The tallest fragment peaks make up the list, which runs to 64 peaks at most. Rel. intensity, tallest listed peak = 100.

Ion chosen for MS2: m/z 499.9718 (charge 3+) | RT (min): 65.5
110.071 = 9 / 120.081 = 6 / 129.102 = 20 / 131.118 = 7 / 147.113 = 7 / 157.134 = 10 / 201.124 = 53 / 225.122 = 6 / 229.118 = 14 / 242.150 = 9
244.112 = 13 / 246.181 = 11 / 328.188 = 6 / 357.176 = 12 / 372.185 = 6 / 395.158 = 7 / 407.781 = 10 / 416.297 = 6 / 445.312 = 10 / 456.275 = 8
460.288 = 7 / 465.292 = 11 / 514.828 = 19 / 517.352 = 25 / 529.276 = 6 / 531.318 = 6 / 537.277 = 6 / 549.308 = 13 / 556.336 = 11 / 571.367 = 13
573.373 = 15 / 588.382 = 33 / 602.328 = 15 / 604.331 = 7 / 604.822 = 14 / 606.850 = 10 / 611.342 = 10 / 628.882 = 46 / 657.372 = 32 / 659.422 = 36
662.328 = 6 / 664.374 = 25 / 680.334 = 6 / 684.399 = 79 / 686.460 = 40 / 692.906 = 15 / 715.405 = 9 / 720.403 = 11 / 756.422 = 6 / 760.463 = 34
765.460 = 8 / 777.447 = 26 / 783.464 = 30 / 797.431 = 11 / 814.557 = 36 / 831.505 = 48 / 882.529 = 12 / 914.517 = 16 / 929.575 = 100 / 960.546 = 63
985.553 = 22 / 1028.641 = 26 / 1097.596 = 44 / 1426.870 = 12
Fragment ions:
- 129.10: y1-H2O
- 147.11: y1
- 225.12: b2-NH3
- 242.15: b2
- 246.18: y2
- 328.19: int DLV
- 357.18: b3
- 407.78: y7^2+
- 445.31: y4
- 465.29: y8^2+
- 514.83: y9^2+
- 556.34: y5-NH3
- 571.37: y10^2+
- 573.37: y5
- 628.88: y11^2+
- 684.40: y12-NH3^2+
- 686.46: y6
- 692.91: y12^2+
- 814.56: y7
- 929.58: y8
- 1028.64: y9
Leading candidate: LQDLVDKLQAKVK
Posterior probability: 0.99
Modified residues: none
Chemical formula: C67H120N18O20
Calculated mass: 1496.8926 Da
Error: +0.6 ppm
Share of listed intensity explained: 40%
Bond coverage: 11 of 12
Stretches of unproven order: A10-K11

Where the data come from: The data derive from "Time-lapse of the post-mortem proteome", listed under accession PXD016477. Species sampled: Mus musculus. Sample conditions: strain: CBB6F1; material: mandible (dentary); genotype: wild type; treatment: post-mortem at 21 °C; time: 24 h post-mortem. The protease here was trypsin. Spectra were acquired on Q Exactive.